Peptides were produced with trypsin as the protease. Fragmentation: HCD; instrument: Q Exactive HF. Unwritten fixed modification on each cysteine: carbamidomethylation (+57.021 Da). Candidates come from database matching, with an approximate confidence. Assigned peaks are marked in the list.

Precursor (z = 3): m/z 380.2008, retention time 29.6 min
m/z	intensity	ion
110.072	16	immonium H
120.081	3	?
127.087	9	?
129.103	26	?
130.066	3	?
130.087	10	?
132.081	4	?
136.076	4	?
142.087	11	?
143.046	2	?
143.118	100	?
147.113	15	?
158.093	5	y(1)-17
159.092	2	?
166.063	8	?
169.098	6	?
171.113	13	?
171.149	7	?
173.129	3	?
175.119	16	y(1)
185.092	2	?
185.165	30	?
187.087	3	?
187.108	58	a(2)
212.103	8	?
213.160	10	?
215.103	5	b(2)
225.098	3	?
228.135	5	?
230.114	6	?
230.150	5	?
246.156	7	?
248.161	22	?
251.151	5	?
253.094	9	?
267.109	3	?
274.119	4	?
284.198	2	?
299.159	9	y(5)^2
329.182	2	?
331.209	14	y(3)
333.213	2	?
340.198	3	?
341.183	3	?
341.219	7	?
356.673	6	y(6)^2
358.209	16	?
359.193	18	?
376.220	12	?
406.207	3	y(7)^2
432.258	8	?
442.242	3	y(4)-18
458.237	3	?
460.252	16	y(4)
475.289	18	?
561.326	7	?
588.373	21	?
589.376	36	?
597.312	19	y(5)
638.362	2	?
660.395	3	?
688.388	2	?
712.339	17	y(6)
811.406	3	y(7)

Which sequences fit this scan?
* DVLVDHEGVR, probability 99%

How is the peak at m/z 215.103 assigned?
The annotation at m/z 215.103 is b(2), which stands for the first 2 residues (DV), charge 1+.

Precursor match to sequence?
Theoretical m/z 380.1999; mass error +2.4 ppm.

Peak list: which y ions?
y1, y3, y4, y5, y6 and y7.

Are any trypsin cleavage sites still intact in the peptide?
No, none.